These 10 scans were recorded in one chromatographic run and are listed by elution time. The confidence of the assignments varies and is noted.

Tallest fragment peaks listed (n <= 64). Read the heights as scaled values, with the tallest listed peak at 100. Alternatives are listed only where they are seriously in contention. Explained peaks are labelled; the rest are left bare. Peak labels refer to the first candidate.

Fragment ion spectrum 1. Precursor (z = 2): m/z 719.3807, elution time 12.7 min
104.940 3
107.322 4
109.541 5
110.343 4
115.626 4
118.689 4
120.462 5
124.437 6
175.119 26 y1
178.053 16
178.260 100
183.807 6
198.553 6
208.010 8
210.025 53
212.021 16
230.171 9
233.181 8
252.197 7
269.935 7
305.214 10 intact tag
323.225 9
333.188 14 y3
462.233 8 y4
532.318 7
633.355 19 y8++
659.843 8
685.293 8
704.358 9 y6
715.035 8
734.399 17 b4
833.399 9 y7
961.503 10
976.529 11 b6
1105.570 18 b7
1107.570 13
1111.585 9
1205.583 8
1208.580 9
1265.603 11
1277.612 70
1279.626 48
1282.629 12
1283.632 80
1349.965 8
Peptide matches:
1. GDK[TMTpro]EIEESAR (prob. 0.99)
Taxon: Mus musculus
Residues whose order the peaks leave open: G1-D2, I5-E6, S8-A9

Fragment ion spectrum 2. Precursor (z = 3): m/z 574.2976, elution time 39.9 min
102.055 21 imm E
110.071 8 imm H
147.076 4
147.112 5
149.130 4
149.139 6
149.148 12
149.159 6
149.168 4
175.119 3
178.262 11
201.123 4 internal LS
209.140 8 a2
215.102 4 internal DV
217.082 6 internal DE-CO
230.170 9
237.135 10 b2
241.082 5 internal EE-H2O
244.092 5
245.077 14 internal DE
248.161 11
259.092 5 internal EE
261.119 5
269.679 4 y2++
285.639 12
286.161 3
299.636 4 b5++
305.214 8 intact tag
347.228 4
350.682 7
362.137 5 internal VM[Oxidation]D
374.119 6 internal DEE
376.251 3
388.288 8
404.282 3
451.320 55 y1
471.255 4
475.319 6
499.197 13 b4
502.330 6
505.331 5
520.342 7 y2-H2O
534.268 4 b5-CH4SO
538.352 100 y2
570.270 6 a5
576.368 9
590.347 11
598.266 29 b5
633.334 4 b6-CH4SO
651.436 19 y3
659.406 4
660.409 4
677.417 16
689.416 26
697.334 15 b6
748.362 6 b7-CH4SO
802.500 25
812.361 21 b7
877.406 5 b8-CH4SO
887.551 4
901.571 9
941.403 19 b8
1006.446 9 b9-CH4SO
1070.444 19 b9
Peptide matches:
1. HVM[Oxidation]DVVDEELSK[TMTpro] (prob. 0.98)
Taxon: Mus musculus
Residues whose order the peaks leave open: H1-V2, M3-D4

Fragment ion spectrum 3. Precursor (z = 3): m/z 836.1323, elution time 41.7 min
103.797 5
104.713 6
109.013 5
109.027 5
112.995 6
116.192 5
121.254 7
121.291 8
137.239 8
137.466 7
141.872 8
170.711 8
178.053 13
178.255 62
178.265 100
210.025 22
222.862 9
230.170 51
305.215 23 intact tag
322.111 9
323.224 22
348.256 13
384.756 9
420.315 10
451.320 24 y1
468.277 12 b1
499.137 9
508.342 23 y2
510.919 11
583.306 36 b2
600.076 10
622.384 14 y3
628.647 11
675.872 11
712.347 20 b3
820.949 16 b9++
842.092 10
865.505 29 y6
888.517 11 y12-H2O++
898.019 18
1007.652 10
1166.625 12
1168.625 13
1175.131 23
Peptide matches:
1. [TMTpro]-YDEPLGK[TMTpro]NDGSVNGK[TMTpro] at M+1 (prob. 0.98)
Taxon: Mus musculus
Residues whose order the peaks leave open: P4-D9, G10-V12

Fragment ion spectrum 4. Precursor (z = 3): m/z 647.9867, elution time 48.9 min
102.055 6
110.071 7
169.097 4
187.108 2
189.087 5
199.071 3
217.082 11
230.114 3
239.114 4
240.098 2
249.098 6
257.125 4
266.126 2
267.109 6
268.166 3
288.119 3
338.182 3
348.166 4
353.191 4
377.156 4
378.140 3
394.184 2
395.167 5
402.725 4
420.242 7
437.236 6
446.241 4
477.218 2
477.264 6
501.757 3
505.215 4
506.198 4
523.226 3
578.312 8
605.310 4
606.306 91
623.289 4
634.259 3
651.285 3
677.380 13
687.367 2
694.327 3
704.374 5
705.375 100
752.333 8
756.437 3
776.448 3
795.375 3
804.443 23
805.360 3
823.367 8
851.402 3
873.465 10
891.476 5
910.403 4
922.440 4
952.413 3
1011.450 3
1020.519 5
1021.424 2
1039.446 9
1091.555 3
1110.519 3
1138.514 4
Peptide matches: unassigned

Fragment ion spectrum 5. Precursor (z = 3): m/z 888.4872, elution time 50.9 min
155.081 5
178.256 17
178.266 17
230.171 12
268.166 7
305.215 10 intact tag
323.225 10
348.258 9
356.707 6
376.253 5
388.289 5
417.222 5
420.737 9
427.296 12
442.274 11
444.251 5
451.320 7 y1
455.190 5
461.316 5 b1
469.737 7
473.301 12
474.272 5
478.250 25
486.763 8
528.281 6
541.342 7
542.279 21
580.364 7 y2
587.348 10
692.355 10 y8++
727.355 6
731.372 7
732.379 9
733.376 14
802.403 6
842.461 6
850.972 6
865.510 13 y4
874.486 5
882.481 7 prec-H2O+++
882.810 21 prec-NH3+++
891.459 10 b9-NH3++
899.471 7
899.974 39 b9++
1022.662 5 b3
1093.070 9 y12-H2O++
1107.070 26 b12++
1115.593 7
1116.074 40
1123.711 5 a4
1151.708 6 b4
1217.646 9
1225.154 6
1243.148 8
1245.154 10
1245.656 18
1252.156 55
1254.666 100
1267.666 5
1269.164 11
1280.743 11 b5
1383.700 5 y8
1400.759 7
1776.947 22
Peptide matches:
1. [TMTpro]-RK[TMTpro]EEEHMIDWVEK[TMTpro] with a sodium ion in place of a proton (+21.982 Da) (unlocalised) (prob. 0.90)
Taxon: Mus musculus

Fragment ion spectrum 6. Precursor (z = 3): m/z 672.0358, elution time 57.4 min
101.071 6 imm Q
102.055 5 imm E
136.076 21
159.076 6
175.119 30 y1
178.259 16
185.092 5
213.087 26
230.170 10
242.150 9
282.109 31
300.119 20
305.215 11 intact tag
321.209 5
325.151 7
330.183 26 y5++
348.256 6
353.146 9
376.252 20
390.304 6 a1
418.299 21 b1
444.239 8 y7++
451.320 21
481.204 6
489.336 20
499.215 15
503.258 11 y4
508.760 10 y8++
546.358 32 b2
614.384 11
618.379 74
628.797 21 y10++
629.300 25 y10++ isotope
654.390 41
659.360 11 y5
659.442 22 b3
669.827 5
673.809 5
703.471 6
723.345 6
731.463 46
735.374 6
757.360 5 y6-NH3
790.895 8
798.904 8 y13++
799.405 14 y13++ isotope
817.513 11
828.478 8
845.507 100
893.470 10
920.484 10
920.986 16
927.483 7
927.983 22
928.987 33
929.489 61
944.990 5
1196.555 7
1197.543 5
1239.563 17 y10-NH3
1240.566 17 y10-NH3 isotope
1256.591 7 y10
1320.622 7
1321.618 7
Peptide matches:
1. [TMTpro]-IQLVE[Dehydrated]EELDRAQER (prob. 0.40)
2. [TMTpro]-IQLVEE[Dehydrated]ELDRAQER (prob. 0.40)
3. [TMTpro]-IQLVEEE[Dehydrated]LDRAQER (prob. 0.05)
These differ only in where the modification sits.

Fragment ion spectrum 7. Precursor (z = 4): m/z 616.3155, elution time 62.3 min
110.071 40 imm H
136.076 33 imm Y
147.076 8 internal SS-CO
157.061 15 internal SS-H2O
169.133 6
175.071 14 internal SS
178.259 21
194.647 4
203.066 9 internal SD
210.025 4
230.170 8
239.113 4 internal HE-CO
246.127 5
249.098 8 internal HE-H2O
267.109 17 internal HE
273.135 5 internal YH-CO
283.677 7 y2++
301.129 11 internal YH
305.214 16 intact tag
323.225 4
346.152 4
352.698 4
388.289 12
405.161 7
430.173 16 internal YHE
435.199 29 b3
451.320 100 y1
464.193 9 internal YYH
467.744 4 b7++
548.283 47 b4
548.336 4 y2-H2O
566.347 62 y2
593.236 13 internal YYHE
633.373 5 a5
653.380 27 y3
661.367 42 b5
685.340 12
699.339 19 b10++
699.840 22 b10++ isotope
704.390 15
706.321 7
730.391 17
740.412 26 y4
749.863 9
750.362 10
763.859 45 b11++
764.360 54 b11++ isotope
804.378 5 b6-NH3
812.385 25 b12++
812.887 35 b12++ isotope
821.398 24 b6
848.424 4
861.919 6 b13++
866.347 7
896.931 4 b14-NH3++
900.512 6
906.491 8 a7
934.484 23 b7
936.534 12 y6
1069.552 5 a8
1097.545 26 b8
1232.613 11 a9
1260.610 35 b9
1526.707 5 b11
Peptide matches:
1. RYDLLC[Carbamidomethyl]LYYHEPVSSDK[TMTpro] (prob. 0.99)
Taxon: Mus musculus
Residues whose order the peaks leave open: R1-D3

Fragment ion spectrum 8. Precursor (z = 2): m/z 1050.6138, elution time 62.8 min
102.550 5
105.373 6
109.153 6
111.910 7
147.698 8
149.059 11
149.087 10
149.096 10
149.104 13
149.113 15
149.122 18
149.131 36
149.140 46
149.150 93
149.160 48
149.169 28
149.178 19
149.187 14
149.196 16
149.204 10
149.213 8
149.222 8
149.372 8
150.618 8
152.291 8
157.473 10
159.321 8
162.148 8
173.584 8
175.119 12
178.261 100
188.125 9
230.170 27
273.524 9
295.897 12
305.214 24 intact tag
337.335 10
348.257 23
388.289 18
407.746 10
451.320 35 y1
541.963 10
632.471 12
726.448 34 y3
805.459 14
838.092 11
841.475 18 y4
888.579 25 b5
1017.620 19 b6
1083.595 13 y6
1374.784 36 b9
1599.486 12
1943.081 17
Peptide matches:
1. LQTLK[TMTpro]EELDFQK[TMTpro] (prob. 0.75)

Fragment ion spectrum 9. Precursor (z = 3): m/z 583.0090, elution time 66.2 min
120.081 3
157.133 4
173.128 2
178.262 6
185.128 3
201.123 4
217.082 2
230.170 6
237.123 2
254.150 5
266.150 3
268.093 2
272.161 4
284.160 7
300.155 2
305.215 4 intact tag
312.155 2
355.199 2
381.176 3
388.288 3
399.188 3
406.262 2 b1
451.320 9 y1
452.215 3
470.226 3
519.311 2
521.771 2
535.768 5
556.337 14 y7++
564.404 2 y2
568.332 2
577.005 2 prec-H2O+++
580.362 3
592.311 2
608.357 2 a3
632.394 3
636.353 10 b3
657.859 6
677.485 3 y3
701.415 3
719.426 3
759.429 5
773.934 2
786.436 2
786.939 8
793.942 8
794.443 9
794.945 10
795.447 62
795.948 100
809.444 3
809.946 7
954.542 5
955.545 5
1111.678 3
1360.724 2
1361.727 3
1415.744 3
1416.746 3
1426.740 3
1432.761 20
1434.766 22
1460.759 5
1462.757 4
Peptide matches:
1. [TMTpro]-TTEPVSELLK[TMTpro] with a sodium ion in place of a proton (+21.982 Da); the site is not settled (prob. 0.40)

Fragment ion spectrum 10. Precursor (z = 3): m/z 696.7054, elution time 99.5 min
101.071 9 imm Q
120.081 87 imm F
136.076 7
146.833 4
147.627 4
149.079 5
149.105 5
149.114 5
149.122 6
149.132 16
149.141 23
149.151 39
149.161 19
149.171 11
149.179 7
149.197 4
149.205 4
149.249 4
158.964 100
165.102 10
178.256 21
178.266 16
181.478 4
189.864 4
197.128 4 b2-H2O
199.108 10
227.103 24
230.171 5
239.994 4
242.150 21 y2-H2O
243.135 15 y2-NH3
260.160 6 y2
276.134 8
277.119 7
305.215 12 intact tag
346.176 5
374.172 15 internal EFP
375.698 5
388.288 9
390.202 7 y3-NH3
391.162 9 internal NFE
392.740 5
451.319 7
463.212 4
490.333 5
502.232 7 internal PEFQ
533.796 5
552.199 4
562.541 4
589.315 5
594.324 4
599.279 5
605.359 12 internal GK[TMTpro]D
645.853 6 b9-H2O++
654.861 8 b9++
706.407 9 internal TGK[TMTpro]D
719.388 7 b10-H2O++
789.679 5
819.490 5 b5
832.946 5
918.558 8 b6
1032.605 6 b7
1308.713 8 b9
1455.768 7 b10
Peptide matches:
1. LTGK[TMTpro]DVNFEFPEFQL (prob. 0.90)
Taxon: Mus musculus
Residues whose order the peaks leave open: L1-D5, F8-E9, P11-F13, Q14-L15

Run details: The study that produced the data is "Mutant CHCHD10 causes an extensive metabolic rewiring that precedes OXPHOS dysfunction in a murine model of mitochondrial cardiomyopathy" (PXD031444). This sample is of Mus musculus origin. Conditions of this sample: material: heart. The protease here was trypsin. Mass spectrometer: Orbitrap Fusion Lumos. Fragmentation method: HCD.